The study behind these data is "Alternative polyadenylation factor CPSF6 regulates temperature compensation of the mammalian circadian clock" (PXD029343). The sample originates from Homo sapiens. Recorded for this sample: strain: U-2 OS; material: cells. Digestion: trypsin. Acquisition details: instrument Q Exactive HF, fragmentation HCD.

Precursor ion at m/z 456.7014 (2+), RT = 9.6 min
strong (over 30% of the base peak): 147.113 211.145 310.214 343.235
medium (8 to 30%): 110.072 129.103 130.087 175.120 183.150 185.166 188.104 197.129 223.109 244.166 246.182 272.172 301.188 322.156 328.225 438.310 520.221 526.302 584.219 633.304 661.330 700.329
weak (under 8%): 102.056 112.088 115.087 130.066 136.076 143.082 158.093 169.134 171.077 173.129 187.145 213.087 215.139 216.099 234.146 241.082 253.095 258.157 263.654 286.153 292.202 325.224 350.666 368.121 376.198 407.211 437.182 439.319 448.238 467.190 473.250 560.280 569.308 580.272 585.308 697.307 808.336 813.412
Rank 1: NTLM[Oxidation]DM[Oxidation]R, strong
Mods: oxidation on M4 and oxidation on M6; Elemental formula: C34H61N11O14S2; Mass error: +4.6 ppm; Intensity explained: 15%; Bond coverage: 5 of 6; Protein match: Pre-mRNA-processing factor 6 (PRPF6, O94906); Position in protein: 248-254; Protein's organism: Homo sapiens; Precursor neutral mass: 911.388 Da; Residues whose order the peaks leave open: N1-T2
Matched peaks:
imm(R-NH3): 112.088
y(1)-NH3: 158.093
y(1): 175.120
a(2): 188.104
b(2): 216.099
y(2)-CH4SO: 258.157
a(3): 301.188
y(2): 322.156
y(3): 437.182
y(4)-CH4SO: 520.221
y(4): 584.219
y(5)-CH4SO: 633.304
y(5): 697.307